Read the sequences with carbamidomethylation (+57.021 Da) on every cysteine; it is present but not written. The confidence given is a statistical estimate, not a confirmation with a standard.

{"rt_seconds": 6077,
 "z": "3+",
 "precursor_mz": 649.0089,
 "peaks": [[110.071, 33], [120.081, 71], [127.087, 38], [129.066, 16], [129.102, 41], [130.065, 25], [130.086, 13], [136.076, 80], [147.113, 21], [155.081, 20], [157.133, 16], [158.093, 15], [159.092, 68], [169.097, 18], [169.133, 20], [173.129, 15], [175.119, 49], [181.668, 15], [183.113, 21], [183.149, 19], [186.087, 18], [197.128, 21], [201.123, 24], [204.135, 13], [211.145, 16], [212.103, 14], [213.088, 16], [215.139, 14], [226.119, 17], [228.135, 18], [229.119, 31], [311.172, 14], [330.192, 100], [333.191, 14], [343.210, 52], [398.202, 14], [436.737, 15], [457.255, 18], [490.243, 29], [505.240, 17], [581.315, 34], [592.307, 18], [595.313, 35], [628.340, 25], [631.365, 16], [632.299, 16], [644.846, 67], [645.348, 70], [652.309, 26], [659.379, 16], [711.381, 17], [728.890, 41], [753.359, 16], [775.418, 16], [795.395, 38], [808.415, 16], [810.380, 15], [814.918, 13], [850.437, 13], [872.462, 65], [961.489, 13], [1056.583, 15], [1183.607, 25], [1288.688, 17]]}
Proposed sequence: FREQPHPSPIVPAWGQV, probability 90%
Molecular formula: C91H133N25O23; Matched intensity: 31%; Backbone bonds with an ion: 6 of 16; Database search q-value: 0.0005; Protein: Uncharacterized HTH-type transcriptional regulator Rv0472c (Rv0472c, P9WMD9); Protein's organism: Mycobacterium tuberculosis; Precursor neutral mass: 1944.005 Da; Residues the ladder does not order: F1-H6, P7-S8, P9-I10, P12-A13, W14-G15, Q16-V17
What each peak is: 795.395 b6; 398.202 b6^2; 490.243 b8^2; 595.313 b10^2; 1288.688 b11; 644.846 b11^2; 728.890 b13^2; 850.437 b15^2; 228.135 y2-18; 229.119 y2-17; 110.071 imm(H); 120.081 imm(F); 159.092 imm(W); 645.348 b11^2 isotope

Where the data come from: This sample is of Mycobacterium tuberculosis H37Rv origin. Digestion: trypsin. The mass spectrometer was Orbitrap Eclipse.